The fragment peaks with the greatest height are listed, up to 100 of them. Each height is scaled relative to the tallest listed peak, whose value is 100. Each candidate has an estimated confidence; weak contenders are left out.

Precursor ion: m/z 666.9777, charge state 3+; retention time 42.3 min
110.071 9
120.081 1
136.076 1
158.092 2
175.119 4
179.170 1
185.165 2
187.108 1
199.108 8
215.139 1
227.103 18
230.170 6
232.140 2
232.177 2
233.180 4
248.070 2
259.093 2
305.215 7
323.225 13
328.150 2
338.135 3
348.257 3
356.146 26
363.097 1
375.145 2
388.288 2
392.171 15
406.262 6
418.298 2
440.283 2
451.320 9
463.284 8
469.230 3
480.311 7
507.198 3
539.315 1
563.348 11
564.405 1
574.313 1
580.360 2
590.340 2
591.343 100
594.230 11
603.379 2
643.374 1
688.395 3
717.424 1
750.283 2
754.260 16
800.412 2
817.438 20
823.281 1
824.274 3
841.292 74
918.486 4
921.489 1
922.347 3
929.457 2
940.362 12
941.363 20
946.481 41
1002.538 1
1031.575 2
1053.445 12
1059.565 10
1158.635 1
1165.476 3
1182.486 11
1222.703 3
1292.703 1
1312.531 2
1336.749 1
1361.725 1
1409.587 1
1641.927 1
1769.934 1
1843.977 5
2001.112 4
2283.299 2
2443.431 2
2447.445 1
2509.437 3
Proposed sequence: [TMTpro]-TGQPEELVSC[Carbamidomethyl]SDC[Carbamidomethyl]GR - secure
PTMs: a TMTpro tag on the N-terminus, carbamidomethylation on C10 and carbamidomethylation on C13 | Theoretical neutral mass: 1997.9107 Da | Bond coverage: 14 of 14 | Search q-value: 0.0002 | Source protein: Double PHD fingers 2 (Dpf2, A0ABK0LDI8) | Residues: 300-314 | Organism: Rattus norvegicus
Marked peaks:
158.092 y1-NH3
175.119 y1
187.108 int VS
199.108 int PE-CO
227.103 int PE
232.140 y2
248.070 int SC[Carbamidomethyl]
259.093 int EE
305.215 tag ion
338.135 int PEE-H2O
356.146 int PEE
363.097 int C[Carbamidomethyl]SD
375.145 y3-NH3
392.171 y3
406.262 b1
463.284 b2
469.230 int PEEL
507.198 y4
563.348 a3
574.313 b3-NH3
591.343 b3
594.230 y5
688.395 b4
754.260 y6
800.412 b5-NH3
817.438 b5
823.281 y7-H2O
824.274 y7-NH3
841.292 y7
918.486 a6
922.347 y8-H2O
929.457 b6-NH3
940.362 y8
946.481 b6
1031.575 a7
1053.445 y9
1059.565 b7
1158.635 b8
1182.486 y10

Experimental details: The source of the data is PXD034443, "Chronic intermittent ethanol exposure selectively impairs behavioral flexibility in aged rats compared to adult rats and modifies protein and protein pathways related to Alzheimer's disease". The sample comes from Rattus norvegicus. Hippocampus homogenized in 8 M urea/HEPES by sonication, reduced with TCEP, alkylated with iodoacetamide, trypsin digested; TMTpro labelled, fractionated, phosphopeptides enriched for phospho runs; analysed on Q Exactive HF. Recorded for this sample: material: hippocampus; time: aged (70 weeks old at start); tmt mix: ethanol gavage and water gavage rats; fraction: 9. Enzyme used for proteolysis: trypsin. Acquisition was done on Q Exactive HF.